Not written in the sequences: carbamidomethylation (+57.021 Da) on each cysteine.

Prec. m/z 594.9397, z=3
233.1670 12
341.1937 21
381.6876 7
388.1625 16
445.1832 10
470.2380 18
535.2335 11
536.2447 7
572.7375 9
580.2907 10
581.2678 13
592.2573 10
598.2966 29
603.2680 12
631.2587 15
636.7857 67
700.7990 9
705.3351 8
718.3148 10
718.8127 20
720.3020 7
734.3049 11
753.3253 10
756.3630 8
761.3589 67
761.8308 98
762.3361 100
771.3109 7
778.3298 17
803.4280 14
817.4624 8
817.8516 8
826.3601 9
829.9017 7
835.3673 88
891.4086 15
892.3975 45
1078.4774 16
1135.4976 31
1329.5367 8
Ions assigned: 341.1937: y3 +HGK | 470.2380: y4 +E | 598.2966: y5 +Q | 761.3589: y6 +Y | 892.3975: y7 +M | 1078.4774: y8 +W | 1135.4976: y9 +G | 636.7857: y10²⁺ +H | 718.3148: y11²⁺ +Y | 761.8308: y12²⁺ +S | 835.3673: y13²⁺ +F | 705.3351: b6 | 891.4086: b7 +W | 580.2907: y5-H2O | 581.2678: y5-NH3 | 753.3253: y12-NH3²⁺ | 826.3601: y13-H2O²⁺ | 233.1670: a2 | 388.1625: internal SYH | 445.1832: internal SYHG | 535.2335: internal FSYH | 762.3361: y12²⁺ 13C
Interpretation: LFSYHGWMYQEHGK (prob. 0.99)
PTMs: none
Chemical formula: C84H111N21O21S
Error: -0.6 ppm
Order not fixed by the main ion series: H12-K14

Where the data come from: The sample analysed here came from Adineta vaga. Conditions of this sample: material: whole animal soluble protein extract. For digestion, trypsin was used. Run on timsTOF Pro.